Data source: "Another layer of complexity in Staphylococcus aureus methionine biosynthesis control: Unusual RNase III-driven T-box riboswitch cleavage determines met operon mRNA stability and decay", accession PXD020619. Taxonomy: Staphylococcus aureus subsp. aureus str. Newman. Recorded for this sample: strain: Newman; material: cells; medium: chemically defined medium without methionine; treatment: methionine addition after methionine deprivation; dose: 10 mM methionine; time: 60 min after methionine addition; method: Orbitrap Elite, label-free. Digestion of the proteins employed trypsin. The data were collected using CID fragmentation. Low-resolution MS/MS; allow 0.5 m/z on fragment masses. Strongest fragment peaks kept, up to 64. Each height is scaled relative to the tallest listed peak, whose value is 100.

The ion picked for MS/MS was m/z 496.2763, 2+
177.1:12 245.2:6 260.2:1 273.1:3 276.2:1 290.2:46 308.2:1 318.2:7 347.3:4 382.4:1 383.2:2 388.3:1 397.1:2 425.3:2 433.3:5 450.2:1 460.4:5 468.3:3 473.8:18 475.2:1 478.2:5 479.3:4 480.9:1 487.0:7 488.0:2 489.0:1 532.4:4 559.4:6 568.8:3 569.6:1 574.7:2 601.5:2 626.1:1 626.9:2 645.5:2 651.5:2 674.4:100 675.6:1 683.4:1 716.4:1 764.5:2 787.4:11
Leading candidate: (cam)-FIDVLAEK (prob. 85%); alternatively another sequence or form (prob. 15%)
Molecular formula: C46H74N10O14
Error: -0.6 ppm
Bonds covered: 5 of 7
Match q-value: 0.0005
Protein: Adenylosuccinate lyase (purB, Q99SX9)
Position in protein: 120-127
Organism: Staphylococcus aureus
Peak annotations:
347.3: y_3
460.4: y_4
559.4: y_5
674.4: y_6
787.4: y_7
318.2: b_2
433.3: b_3
532.4: b_4
645.5: b_5
177.1: a_1
290.2: a_2
675.6: y_6 iso1